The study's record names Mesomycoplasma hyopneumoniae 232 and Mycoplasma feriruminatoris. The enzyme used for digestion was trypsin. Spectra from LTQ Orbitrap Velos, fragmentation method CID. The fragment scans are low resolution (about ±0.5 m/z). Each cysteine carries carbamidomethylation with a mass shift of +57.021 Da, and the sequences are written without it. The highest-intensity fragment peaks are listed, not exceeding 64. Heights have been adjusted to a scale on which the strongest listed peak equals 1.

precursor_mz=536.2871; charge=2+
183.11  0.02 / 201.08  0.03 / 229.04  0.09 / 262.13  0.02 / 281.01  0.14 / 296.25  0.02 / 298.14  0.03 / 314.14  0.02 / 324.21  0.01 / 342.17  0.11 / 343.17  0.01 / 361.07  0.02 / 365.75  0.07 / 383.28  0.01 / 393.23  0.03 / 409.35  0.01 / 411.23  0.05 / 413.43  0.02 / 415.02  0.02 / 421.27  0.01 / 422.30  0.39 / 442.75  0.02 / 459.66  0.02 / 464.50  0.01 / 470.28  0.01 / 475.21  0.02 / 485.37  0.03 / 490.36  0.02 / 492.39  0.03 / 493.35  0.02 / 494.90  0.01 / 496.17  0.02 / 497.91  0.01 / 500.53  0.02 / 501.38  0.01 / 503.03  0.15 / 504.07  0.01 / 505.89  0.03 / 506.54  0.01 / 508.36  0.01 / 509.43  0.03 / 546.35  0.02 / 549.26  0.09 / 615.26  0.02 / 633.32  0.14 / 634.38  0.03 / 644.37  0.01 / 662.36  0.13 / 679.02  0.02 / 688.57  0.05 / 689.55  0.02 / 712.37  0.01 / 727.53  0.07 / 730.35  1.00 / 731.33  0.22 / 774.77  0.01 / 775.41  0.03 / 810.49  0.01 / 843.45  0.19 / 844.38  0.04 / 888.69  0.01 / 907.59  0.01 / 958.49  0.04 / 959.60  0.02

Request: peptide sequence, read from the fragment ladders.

The neutral mass calculated from the precursor m/z 536.2871 and charge 2+ is 1070.560 Da.

y series from the C-terminal end, starting value H2O + H+ (19.018):
y 475.21: +456.19 = an open gap
y 546.35: +71.14 = A
y 633.32: +86.97 = S
y 730.35: +97.03 = P
y 843.45: +113.10 = L/I
y 958.49: +115.04 = D
From the end of the y ladder to the whole peptide (MH+): 113.08 = L/I

From the N-terminus, the b series, with one proton (1.007) as its origin:
b2 229.04: +228.03 = a mass that would fit D + L/I, or E + V, or M + P, or N + N
b3 342.17: +113.13 = L/I

That gives LDLPSA(456.19 Da); these steps do not settle the rest. Each L may be isoleucine.

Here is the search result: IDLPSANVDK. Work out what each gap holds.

The gap of 456.19 is NVDK, calculated 456.233.
The peptide's calculated mass is 1070.561 Da.

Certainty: high
Explained peaks: a2 = 201.08, b2 = 229.04, b3 = 342.17, y7^2 = 365.75, a4 = 411.23, y8^2 = 422.30, y4 = 475.21, y5 = 546.35, y6 = 633.32, y6 M+1 = 634.38, y7 = 730.35, y7 M+1 = 731.33, y8 = 843.45, y8 M+1 = 844.38, y9 = 958.49, y9 M+1 = 959.60